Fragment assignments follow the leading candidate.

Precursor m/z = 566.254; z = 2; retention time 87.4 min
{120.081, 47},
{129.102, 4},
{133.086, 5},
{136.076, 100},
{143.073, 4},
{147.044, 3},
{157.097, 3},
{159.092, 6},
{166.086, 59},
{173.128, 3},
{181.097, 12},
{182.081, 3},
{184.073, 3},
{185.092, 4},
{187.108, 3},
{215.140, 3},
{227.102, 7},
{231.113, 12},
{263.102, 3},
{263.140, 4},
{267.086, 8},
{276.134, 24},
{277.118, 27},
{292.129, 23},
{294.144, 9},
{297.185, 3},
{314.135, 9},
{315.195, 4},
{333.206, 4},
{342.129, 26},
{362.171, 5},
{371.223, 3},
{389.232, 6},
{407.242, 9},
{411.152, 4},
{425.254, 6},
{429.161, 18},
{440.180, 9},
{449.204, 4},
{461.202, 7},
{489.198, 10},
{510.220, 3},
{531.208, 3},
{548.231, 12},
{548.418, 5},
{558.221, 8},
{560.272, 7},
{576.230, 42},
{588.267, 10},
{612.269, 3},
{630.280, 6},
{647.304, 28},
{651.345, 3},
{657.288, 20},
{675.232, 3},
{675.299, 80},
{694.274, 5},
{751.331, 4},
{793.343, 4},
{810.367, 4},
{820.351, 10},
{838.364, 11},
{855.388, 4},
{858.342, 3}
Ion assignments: 136.076 is imm Y, 675.299 is b6, 166.086 is y1, 120.081 is imm F, 576.230 is b5, 647.304 is a6, 277.118 is y2-17, 342.129 is int PED, 276.134 is y2-18, 292.129 is int YQ, 657.288 is b6-18, 429.161 is b4, 548.231 is a5, 838.364 is b7, 489.198 is int PEDF, 820.351 is b7-18, 588.267 is int PEDFV, 294.144 is y2, 440.180 is y3-17, 314.135 is b3, 558.221 is b5-18, 227.102 is int PE, 362.171 is int DFV, 810.367 is a7, 185.092 is b2, 411.152 is b4-18, 263.140 is int VY, 751.331 is int PEDFVY, 157.097 is a2, 263.102 is int DF
Leading candidate: SPEDFVYQF
Confidence: 99%
Alternatives: nothing close
Mods: none
Intensity explained: 79%
Protein's organism: Homo sapiens

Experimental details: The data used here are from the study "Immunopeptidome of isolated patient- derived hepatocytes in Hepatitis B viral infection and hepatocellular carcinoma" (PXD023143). Taxon: Homo sapiens. Sample conditions: extract: HLA-I bound peptides (immunoprecipitation). These are peptides measured without any protease digest. Spectra from Orbitrap Fusion Lumos, fragmentation method HCD.